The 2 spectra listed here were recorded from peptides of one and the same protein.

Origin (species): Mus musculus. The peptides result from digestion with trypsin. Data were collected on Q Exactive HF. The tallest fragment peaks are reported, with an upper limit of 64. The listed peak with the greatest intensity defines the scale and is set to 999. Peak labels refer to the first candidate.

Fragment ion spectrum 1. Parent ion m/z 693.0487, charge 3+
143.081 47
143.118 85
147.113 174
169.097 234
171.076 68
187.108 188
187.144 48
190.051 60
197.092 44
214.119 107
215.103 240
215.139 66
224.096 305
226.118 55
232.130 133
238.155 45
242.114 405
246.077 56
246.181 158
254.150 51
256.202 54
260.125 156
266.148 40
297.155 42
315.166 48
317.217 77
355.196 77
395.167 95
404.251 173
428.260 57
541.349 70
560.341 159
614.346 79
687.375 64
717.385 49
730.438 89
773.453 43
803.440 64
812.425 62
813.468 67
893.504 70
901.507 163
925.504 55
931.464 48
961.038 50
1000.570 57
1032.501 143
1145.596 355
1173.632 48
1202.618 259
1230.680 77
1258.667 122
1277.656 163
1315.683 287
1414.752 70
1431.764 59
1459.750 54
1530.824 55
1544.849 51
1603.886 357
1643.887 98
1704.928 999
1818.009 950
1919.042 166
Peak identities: y1+ +K (147.113) | y2+ +V (246.181) | y3+ +A (317.217) | y4+ +S (404.251) | y6+ +GV (560.341) | y8+ +GI (730.438) | y9+ +Y (893.504) | y13+ (1277.656) | y14++ +R (717.385) | y16+ +GL (1603.886) | y17+ +T (1704.928) | y18+ +L (1818.009) | y19+ +T (1919.042) | b2+ +[Carbamidomethyl]-TT (260.125) | b2-H2O+ (242.114) | b3-H2O+ (355.196) | a2+ (232.130) | prec-NH3+++ (687.375) | internal VS-H2O (169.097) | internal VS (187.108) | internal TL-CO (187.144) | internal TL (215.139) | internal GVSA (315.166) | internal TGLR (428.260)
Match: [Carbamidomethyl]-TTLTGLRPGTEYGIGVSAVK (90%)

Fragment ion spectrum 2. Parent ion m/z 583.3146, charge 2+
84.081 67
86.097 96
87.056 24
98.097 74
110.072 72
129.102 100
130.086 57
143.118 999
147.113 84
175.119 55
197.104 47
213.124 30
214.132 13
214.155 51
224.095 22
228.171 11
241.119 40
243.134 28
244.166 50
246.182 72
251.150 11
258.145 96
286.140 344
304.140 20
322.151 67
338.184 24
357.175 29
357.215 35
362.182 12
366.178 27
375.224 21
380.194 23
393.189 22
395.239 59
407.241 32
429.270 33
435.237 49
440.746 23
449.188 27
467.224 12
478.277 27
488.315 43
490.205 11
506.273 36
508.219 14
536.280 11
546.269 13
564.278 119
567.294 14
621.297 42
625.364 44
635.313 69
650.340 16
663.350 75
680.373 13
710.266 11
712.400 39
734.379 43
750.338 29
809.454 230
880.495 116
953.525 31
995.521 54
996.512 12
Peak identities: y1+ +K (147.113) | y2+ +V (246.182) | y3+ +E (375.224) | y4+ +I (488.315) | y5+ +H (625.364) | y6+ +S (712.400) | y7+ +P (809.454) | y8+ +A (880.495) | y8++ (440.746) | y9+ +D (995.521) | b2+ +[Carbamidomethyl]-LD (286.140) | b3+ +A (357.175) | y1-H2O+ (129.102) | y1-NH3+ (130.086) | y2-H2O+ (228.171) | y3-H2O+ (357.215) | a1+ (143.118) | a2+ (258.145) | internal IE (243.134) | internal HI (251.150) | internal PSH-H2O (304.140) | internal PSH (322.151) | internal SHI (338.184) | internal HIE-H2O (362.182) | internal HIE (380.194) | internal APSH (393.189) | internal PSHI (435.237) | internal SHIE (467.224) | internal PSHIE (564.278) | internal PSHIEV (663.350) | immonium K-NH3 (84.081) | immonium L/I (86.097) | immonium H (110.072)
Match: [Carbamidomethyl]-LDAPSHIEVK (85%)

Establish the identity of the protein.
Tenascin (Tnc, Q80YX1).